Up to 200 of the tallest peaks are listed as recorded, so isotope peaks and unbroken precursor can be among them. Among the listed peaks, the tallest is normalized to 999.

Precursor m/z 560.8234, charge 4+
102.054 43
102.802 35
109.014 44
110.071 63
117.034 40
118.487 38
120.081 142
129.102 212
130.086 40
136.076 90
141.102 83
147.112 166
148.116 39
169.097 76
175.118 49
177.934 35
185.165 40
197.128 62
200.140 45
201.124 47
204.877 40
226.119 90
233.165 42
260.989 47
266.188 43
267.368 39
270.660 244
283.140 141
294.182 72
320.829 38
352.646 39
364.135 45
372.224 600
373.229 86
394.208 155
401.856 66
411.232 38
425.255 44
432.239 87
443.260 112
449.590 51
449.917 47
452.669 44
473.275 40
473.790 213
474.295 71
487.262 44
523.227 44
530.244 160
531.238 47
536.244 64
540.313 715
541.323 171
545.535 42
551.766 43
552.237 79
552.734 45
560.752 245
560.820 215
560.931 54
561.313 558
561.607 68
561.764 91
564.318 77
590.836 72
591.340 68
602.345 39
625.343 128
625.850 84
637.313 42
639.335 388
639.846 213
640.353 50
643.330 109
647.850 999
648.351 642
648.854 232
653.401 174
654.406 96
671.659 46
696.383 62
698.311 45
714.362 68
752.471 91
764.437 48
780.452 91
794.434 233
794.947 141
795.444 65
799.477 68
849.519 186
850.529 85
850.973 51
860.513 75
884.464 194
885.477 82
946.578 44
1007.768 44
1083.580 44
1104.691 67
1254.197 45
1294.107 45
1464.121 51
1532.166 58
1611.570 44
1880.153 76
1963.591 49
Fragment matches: 102.054 is imm E, 129.102 is y1-18, 130.086 is y1-17, 141.102 is int(PA-28), 147.112 is y1, 148.116 is y1 iso1, 169.097 is int(PA), 197.128 is int(PV), 226.119 is int(PQ), 270.660 is y5^2, 283.140 is int(PAN), 294.182 is int(PPV), 372.224 is y3, 373.229 is y3 iso1, 394.208 is int(PAPQ), 411.232 is int(KPAN), 425.255 is y8^2, 432.239 is b12^3, 443.260 is y4, 473.790 is y9^2, 474.295 is y9^2 iso1, 530.244 is b4, 540.313 is y5, 560.820 is parent^4, 590.836 is b11^2, 591.340 is b11^2 iso1, 639.335 is b12-17^2, 643.330 is b5, 647.850 is b12^2, 648.351 is b12^2 iso1, 648.854 is b12^2 iso2, 653.401 is y6, 654.406 is y6 iso1, 696.383 is b13^2, 714.362 is b6, 752.471 is y7, 794.434 is b15^2, 799.477 is y16^2, 849.519 is y8, 850.529 is y8 iso1, 850.973 is b16^2, 884.464 is b8, 946.578 is y9
Best match: M[Oxidation]RPEIAGLKPANPPVLPAPQK
Estimated confidence: 90%
PTMs: oxidation on M1
Bond coverage: 13 of 20
Residues the ladder does not order: M1-E4, G7-L8, K9-A11, P19-Q20

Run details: The origin of the sample is Homo sapiens. The protease here was trypsin. The fragments were produced by HCD.